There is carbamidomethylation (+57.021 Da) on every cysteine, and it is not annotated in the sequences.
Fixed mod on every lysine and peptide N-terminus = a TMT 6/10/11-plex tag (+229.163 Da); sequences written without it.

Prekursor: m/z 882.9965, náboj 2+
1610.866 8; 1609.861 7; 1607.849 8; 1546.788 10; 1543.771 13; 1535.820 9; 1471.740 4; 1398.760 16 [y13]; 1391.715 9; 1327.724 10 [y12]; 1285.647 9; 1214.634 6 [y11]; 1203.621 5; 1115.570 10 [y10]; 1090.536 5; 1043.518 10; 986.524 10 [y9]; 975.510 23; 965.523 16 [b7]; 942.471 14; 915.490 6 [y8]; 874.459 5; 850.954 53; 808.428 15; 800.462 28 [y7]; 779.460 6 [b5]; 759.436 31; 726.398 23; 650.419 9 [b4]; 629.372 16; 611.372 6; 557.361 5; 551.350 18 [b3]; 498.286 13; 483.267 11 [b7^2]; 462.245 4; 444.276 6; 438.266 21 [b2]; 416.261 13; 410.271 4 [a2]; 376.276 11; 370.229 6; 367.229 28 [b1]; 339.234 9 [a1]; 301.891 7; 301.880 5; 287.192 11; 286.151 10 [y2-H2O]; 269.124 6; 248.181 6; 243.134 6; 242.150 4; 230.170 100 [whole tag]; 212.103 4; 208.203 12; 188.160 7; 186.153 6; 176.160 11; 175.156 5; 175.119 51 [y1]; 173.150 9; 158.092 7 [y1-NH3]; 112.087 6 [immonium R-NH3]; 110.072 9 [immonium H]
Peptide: HALVEADIAIQAER
ID confidence: 99%
Chemical formula: C74[13C]4H130N21[15N]O24
Calculated mass: 1763.9733 Da
Error: +2.9 ppm
Explained intensity: 47%
Backbone bonds with an ion: 8 of 13
Species: Mus musculus
Precursor neutral mass: 1763.978 Da
Order not shown by the fragments: I8-E13

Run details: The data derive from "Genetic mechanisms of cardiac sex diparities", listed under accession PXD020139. The origin of the sample is Mus musculus. Sample conditions: material: heart; mixed conditions: sexes and strains or genotypes in one TMT set; fraction: 3. The peptides result from digestion with trypsin. The instrument in this experiment was Q Exactive HF; ions were fragmented by HCD.